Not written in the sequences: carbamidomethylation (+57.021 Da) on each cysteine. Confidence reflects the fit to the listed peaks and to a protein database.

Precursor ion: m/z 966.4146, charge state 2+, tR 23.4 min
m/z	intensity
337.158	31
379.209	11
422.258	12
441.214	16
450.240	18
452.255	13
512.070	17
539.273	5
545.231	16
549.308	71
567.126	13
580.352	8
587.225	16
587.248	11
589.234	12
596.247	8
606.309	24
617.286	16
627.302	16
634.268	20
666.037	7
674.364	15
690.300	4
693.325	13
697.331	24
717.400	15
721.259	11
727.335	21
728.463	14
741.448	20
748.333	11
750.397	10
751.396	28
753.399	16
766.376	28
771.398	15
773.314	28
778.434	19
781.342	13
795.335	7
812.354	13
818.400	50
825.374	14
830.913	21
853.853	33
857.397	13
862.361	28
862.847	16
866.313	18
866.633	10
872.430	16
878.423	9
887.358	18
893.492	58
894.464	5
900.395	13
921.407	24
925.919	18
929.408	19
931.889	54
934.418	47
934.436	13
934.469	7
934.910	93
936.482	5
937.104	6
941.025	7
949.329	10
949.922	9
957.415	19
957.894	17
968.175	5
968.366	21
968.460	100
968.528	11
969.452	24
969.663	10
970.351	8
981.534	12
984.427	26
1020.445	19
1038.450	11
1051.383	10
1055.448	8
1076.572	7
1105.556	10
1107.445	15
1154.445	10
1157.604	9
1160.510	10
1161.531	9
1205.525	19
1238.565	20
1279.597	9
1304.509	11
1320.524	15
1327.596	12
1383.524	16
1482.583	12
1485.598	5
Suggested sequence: AHQLVM(ox)EGYNWCHDR (near certain)
PTMs: oxidation on M6; Share of listed intensity explained: 22%; Backbone bonds with an ion: 8 of 14; Observed mass: 1930.815 Da; Order taken from the database: A1-H2, M6-E7, G8-Y9, C12-R15
Assigned peaks:
337.158: b3
450.240: b4
549.308: b5
587.225: y4
773.314: y5
825.374: b7
853.853: y13-NH3^2
862.361: y13^2
887.358: y6
934.418: parent-CH4SO^2
957.415: parent-H2O^2
957.894: parent-NH3^2
1107.445: y8
1327.596: b11-H2O
1383.524: y10
1482.583: y11

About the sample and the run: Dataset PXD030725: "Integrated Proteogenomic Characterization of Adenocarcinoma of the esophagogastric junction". The sample originates from Homo sapiens. The sample: material: esophagogastric junction tissue. Digested with trypsin. Spectra from autoflex.